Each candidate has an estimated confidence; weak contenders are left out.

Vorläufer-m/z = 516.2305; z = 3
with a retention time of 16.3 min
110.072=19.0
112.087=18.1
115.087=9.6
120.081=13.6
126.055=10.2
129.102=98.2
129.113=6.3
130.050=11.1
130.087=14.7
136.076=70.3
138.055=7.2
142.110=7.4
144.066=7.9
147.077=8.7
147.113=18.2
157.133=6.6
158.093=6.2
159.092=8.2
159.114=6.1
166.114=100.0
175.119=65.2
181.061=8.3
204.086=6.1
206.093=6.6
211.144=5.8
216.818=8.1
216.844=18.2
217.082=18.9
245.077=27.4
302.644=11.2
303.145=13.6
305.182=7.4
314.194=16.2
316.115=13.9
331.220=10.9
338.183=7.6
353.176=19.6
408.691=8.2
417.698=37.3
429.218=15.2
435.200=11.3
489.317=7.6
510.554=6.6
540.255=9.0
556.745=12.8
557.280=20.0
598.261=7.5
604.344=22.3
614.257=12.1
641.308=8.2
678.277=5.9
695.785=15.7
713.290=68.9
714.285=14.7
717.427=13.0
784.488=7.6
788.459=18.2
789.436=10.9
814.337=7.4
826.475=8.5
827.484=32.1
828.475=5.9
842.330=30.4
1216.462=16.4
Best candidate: YRDYDEMQDRR
How sure: confident, 99%
PTMs: none | Elemental formula: C63H95N21O23S | Mass error: +4.3 ppm | Bond coverage: 7 of 10 | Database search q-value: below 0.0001 | From protein: Transformer 2 protein beta (EmuJ_000925900, A0A068YE57) | Residues: 92-102 | Precursor neutral mass: 1545.670 Da
Annotated peaks:
- 112.087: imm R-NH3
- 129.113: imm R
- 136.076: imm Y
- 158.093: y1-NH3
- 166.114: y2^2
- 175.119: y1
- 303.145: b2-NH3
- 314.194: y2-NH3
- 331.220: y2
- 353.176: y5^2
- 408.691: y6-H2O^2
- 417.698: y6^2
- 429.218: y3-NH3
- 435.200: b3
- 510.554: p-NH3^3
- 556.745: y8^2
- 557.280: y4-NH3
- 598.261: b4
- 614.257: y9^2
- 678.277: b10-NH3^2
- 713.290: b5
- 814.337: a6
- 842.330: b6
- 1216.462: b9
Probably mixed in: DEALDVSKR (2+, m/z 516.77): b2 245.077, b3 316.115, y4 489.317, y5 604.344, y6 717.427, y7 788.459

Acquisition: Species sampled: Echinococcus multilocularis. Sample conditions: material: metacestode vesicle tissue; method: nanoLC C18, Q Exactive, data-dependent label-free. The digestion used trypsin. Fragmentation by HCD.